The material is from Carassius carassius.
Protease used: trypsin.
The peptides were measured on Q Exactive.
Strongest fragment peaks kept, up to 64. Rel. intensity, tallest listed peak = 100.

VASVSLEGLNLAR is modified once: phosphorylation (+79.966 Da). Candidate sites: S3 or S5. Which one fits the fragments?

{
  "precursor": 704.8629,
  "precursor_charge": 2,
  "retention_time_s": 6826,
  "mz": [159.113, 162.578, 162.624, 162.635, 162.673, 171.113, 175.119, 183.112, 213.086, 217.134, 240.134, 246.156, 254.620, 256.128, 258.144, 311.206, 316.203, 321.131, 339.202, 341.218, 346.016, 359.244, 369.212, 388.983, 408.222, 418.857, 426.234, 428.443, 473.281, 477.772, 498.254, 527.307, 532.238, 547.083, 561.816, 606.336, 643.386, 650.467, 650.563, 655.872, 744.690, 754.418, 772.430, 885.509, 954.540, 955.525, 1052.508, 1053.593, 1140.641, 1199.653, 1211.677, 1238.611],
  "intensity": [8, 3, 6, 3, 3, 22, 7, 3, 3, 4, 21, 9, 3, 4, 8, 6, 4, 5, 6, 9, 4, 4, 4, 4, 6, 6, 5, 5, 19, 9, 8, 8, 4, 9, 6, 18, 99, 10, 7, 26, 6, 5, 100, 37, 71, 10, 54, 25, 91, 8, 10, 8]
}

Modification at S5 explains b3 at 258.144 and y9 at 1052.508; modification at S3 does not. The peptide is VASVS[Phospho]LEGLNLAR, with the modification on S5.

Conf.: almost certain, 99%
Ions assigned: 175.119 -> y1 | 246.156 -> y2 | 359.244 -> y3 | 473.281 -> y4 | 643.386 -> y6 | 772.430 -> y7 | 885.509 -> y8 | 1052.508 -> y9 | 1238.611 -> y11 | 171.113 -> b2 | 258.144 -> b3 | 754.418 -> y7-H2O | 954.540 -> y9-H3PO4 | 477.772 -> y9-H3PO4++ | 1053.593 -> y10-H3PO4 | 527.307 -> y10-H3PO4++ | 1140.641 -> y11-H3PO4 | 1211.677 -> y12-H3PO4 | 606.336 -> y12-H3PO4++ | 240.134 -> b3-H2O | 339.202 -> b4-H2O | 426.234 -> b5-H3PO4 | 655.872 -> precursor-H3PO4++ | 341.218 -> internal LNL